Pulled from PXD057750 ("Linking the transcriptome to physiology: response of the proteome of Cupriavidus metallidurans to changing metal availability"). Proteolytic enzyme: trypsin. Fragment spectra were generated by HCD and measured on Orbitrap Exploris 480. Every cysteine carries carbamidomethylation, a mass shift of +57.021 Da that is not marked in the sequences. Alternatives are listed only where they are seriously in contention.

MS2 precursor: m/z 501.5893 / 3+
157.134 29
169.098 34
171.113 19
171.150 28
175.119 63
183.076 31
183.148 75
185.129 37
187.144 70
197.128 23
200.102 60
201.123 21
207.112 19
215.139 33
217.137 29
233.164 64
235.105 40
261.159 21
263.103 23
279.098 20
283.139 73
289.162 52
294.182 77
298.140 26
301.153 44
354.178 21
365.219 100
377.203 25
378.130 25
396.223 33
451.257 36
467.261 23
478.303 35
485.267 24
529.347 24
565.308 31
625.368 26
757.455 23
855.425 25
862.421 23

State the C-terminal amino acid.
K, that is, lysine.

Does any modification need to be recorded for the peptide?
No modification to report.

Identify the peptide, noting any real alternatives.
1) AQTIAYDDFIAFK | near certain, 99%

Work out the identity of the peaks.
b2-NH3 183.076, b2 200.102, b3-H2O 283.139, y2 294.182, b3 301.153, y3 365.219, int. DDF 378.130, b4-H2O 396.223, b5-H2O 467.261, y4 478.303, b5 485.267, y5 625.368, y7 855.425

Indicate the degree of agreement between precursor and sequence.
That is an error of +0.5 ppm, since the calculated m/z is 501.5890.

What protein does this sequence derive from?
Ribosome-binding ATPase YchF (ychF, Q1LIG1), residues 319 to 331.

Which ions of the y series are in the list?
y2, y3, y4, y5 and y7.

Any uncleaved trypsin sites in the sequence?
Count: 0.